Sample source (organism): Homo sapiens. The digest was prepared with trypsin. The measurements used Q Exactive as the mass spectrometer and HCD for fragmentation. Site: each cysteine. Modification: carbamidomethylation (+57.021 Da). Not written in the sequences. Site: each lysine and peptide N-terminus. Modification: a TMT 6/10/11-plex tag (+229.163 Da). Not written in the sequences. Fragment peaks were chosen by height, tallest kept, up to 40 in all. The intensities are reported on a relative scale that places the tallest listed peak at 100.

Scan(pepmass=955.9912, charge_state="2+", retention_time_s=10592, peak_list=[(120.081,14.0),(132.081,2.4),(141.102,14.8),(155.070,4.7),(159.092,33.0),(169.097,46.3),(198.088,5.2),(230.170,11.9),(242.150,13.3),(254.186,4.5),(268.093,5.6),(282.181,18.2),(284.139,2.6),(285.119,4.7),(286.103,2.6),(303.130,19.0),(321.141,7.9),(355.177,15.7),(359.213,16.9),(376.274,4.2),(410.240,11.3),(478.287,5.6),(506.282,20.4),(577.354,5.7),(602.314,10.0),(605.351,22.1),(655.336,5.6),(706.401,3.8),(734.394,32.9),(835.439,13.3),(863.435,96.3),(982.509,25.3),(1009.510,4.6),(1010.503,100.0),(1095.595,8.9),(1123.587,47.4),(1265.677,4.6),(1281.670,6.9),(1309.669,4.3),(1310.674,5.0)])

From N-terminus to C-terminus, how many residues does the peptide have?
Residues: 14.

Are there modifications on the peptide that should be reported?
No.

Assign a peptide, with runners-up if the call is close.
EFVEEFIWPAIQSS, very strong

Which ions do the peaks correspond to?
120.08: imm. F; 141.10: int(PA-28); 159.09: imm. W; 169.10: int(PA); 230.17: whole tag; 242.15: int(IQ); 282.18: int(PAI); 284.14: int(WP); 303.13: y3-18; 321.14: y3; 355.18: int(WPA); 359.21: b1; 410.24: int(PAIQ); 478.29: a2; 506.28: b2; 577.35: a3; 602.31: y6; 605.35: b3; 706.40: a4; 734.39: b4; 835.44: a5; 863.44: b5; 982.51: a6; 1010.50: b6; 1095.60: a7; 1123.59: b7; 1281.67: a8; 1309.67: b8; 1310.67: b8 M+1